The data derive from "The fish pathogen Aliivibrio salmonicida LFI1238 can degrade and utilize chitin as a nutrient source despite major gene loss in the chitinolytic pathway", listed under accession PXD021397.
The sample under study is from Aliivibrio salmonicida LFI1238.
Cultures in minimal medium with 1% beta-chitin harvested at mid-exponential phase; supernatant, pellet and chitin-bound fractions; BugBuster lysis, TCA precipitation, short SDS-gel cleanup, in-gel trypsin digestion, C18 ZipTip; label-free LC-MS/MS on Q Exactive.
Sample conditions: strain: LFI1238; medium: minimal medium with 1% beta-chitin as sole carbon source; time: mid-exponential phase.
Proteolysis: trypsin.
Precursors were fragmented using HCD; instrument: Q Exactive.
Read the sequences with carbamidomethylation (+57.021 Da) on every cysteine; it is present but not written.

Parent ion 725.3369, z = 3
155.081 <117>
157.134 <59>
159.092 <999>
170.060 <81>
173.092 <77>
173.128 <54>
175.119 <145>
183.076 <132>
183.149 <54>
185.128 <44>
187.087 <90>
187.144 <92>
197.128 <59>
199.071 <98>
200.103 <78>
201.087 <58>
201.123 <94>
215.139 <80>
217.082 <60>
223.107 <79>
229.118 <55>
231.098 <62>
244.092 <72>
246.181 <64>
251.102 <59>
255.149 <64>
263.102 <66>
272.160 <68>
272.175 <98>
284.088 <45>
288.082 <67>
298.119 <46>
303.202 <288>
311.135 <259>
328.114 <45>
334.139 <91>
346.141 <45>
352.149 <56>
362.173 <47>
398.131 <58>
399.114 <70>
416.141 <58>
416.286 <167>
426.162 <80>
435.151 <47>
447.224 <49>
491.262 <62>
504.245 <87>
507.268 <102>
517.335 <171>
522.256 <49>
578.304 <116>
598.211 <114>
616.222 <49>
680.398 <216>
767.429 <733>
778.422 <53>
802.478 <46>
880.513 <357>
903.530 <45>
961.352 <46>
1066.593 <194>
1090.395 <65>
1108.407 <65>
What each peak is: [(159.092, "immonium W"), (173.092, "a2"), (173.128, "LS-CO internal"), (183.076, "b2-H2O"), (187.144, "TL-CO internal"), (197.128, "TL-H2O internal"), (199.071, "DT-H2O internal"), (200.103, "AQ internal"), (201.087, "b2"), (201.123, "LS internal"), (215.139, "TL internal"), (217.082, "DT internal"), (223.107, "SY-CO internal"), (231.098, "TE internal"), (244.092, "QD internal"), (246.181, "y2"), (251.102, "SY internal"), (263.102, "DF internal"), (272.160, "TLG internal"), (288.082, "DGD internal"), (303.202, "y3"), (311.135, "b3-H2O"), (334.139, "SYT-H2O internal"), (352.149, "SYT internal"), (416.141, "QDGD internal"), (416.286, "y4"), (426.162, "b4-H2O"), (435.151, "DGDF internal"), (517.335, "y5"), (598.211, "b6-H2O"), (616.222, "b6"), (680.398, "y6"), (767.429, "y7"), (880.513, "y8"), (961.352, "b9-H2O"), (1066.593, "y9"), (1090.395, "b10-H2O"), (1108.407, "b10")]
Peptide candidates: {"EAQDGDFDTEWLSYTLGVK": "99%"}
PTMs: none
Monoisotopic mass: 2172.9851 Da
Mass error: +1.7 ppm
Bonds covered: 10 of 18
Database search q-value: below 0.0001
Source protein: Gamma-glutamyl phosphate reductase (proA, B6EIF2)
Residues: 299-317
Observed mass: 2172.989 Da
Order taken from the database: E1-A2, Q3-D6, F7-E10, V18-K19